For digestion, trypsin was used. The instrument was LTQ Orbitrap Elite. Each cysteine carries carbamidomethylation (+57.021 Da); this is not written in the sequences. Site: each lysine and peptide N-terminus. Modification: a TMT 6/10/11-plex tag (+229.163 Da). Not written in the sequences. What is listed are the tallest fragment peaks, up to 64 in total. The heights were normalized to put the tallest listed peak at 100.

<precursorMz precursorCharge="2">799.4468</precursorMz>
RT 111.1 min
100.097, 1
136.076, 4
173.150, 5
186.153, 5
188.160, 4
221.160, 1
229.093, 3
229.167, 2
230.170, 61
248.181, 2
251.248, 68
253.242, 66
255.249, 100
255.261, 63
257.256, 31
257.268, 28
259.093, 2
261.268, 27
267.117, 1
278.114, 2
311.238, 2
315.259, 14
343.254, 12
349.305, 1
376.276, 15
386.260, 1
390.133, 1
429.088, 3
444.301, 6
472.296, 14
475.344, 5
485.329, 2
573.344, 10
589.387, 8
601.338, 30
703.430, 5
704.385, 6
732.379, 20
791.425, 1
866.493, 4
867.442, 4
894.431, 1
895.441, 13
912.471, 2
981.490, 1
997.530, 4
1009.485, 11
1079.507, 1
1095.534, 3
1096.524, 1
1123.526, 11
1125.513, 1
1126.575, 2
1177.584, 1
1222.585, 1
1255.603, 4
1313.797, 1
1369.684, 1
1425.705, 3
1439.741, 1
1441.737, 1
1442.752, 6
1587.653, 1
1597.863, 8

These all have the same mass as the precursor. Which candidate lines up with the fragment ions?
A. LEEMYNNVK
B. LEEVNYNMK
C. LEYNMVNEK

It's A: LEEMYNNVK.

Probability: 90%
Annotated peaks:
Imm-Y 136.08
cleaved tag 230.17
a1 315.26
b1 343.25
y1 376.28
internal EEM 390.13
a2 444.30
b2 472.30
y2 475.34
a3 573.34
y3 589.39
b3 601.34
y4 703.43
a4 704.39
b4 732.38
y5 866.49
a5 867.44
b5 895.44
a6 981.49
y6 997.53
b6 1009.49
a7 1095.53
b7 1123.53
y7 1126.58
parent 1597.86